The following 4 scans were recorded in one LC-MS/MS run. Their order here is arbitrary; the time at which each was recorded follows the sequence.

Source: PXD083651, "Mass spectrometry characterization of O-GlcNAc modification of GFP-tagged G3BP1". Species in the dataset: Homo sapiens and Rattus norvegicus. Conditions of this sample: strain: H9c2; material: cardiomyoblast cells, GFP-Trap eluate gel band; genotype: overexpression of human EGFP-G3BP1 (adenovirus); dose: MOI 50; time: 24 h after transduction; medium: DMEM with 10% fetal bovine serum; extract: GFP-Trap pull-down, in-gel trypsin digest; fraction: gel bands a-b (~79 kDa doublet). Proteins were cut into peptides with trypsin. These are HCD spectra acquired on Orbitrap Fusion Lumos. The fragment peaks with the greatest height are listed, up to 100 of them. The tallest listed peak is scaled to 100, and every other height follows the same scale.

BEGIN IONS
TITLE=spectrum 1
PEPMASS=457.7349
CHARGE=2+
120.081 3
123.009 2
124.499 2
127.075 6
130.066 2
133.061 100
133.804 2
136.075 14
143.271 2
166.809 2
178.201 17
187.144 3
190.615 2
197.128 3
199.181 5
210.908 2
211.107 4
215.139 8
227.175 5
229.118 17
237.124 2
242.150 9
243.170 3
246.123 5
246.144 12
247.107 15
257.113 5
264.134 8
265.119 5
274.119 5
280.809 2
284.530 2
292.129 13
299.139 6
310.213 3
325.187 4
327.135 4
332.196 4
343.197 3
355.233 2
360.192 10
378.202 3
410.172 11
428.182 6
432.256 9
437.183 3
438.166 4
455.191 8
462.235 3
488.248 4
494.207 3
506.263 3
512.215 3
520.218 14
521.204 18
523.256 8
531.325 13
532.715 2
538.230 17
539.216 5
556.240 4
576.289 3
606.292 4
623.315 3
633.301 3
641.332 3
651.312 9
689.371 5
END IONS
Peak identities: 133.061 = y_1+ +N, 246.144 = y_2+ +L, 292.129 = b_2+ +QY, 455.191 = b_3+ +Y, 556.240 = b_4+ +T, 229.118 = y_2-NH3+, 274.119 = b_2-H2O+, 437.183 = b_3-H2O+, 438.166 = b_3-NH3+, 538.230 = b_4-H2O+, 539.216 = b_4-NH3+, 651.312 = b_5-H2O+, 264.134 = a_2+, 187.144 = int. TL-CO, 197.128 = int. TL-H2O, 199.181 = int. LL-CO, 215.139 = int. TL, 227.175 = int. LL, 237.124 = int. YT-CO, 247.107 = int. YT-H2O, 265.119 = int. YT, 299.139 = int. YY-CO, 327.135 = int. YY, 360.192 = int. YTL-H2O, 378.202 = int. YTL, 410.172 = int. YYT-H2O, 428.182 = int. YYT, 136.075 = immonium Y
Proposed peptide: QYYTLLN
Confidence in the match: firm, 98%
RT: 40.0 min

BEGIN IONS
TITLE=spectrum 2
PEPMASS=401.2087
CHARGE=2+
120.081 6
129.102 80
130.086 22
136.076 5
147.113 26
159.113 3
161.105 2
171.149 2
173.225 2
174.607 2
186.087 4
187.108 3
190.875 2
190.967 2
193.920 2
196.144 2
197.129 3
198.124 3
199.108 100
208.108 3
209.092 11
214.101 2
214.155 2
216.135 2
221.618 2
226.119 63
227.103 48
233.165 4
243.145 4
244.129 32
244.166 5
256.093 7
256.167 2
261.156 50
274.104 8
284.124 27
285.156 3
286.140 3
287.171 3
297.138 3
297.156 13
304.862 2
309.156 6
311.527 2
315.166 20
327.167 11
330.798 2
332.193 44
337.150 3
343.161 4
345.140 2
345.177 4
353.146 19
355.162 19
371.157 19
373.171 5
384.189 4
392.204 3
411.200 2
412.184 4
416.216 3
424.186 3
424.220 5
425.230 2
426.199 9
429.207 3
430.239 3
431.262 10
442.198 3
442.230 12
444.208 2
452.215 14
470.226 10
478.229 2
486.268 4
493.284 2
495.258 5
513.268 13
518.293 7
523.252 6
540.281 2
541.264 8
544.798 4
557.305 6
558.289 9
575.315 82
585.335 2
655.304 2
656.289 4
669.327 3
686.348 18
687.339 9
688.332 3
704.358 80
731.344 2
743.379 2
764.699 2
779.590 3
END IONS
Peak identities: 147.113 = y_1+ +K, 261.156 = y_2+ +N, 332.193 = y_3+ +A, 431.262 = y_4+ +V, 216.135 = y_4++, 518.293 = y_5+ +S, 575.315 = y_6+ +G, 704.358 = y_7+ +E, 227.103 = b_2+ +PE, 284.124 = b_3+ +G, 371.157 = b_4+ +S, 470.226 = b_5+ +V, 541.264 = b_6+ +A, 655.304 = b_7+ +N, 129.102 = y_1-H2O+, 130.086 = y_1-NH3+, 243.145 = y_2-H2O+, 244.129 = y_2-NH3+, 315.166 = y_3-NH3+, 557.305 = y_6-H2O+, 558.289 = y_6-NH3+, 686.348 = y_7-H2O+, 209.092 = b_2-H2O+, 353.146 = b_4-H2O+, 452.215 = b_5-H2O+, 523.252 = b_6-H2O+, 199.108 = a_2+, 343.161 = a_4+, 442.230 = a_5+, 513.268 = a_6+, 392.204 = p-H2O++, 159.113 = int. SV-CO, 186.087 = int. AN, 187.108 = int. SV, 256.093 = int. EGS-H2O, 274.104 = int. EGS, 285.156 = int. VAN, 373.171 = int. EGSV
Proposed peptide: PEGSVANK
Confidence in the match: firm, 99%
RT: 13.6 min

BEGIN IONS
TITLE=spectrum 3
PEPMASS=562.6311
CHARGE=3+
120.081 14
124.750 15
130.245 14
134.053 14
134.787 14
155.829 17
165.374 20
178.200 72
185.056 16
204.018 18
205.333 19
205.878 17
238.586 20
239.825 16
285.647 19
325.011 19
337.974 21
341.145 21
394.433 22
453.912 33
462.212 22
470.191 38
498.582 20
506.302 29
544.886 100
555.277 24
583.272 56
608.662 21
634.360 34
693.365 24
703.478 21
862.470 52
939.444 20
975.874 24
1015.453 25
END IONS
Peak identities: 506.302 = y_4+, 634.360 = y_5+ +Q, 862.470 = y_7+ +DI, 341.145 = b_4+, 470.191 = b_5+ +E, 583.272 = b_6+ +L, 939.444 = b_9+ +LQD, 555.277 = a_6+
Proposed peptide: PAGDELLQDIQVM[+15.9949]LK
Confidence in the match: firm, 99%
RT: 57.4 min

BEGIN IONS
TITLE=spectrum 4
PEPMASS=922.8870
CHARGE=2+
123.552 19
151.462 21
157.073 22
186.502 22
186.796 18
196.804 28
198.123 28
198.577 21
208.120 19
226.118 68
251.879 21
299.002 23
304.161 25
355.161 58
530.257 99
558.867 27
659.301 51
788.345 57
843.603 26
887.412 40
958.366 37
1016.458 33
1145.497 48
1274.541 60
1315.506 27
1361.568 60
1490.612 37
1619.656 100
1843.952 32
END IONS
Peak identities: 304.161 = y_2+ +ER, 530.257 = y_4+ +PE, 659.301 = y_5+ +E, 788.345 = y_6+ +E, 887.412 = y_7+ +V, 1016.458 = y_8+ +E, 1145.497 = y_9+ +E, 1274.541 = y_10+ +E, 1361.568 = y_11+ +S, 1490.612 = y_12+ +E, 1619.656 = y_13+ +E, 226.118 = b_2+ +PQ, 355.161 = b_3+ +E, 958.366 = b_8+, 198.123 = a_2+
Proposed peptide: PQEESEEEVEEPEER
Confidence in the match: firm, 99%
RT: 49.1 min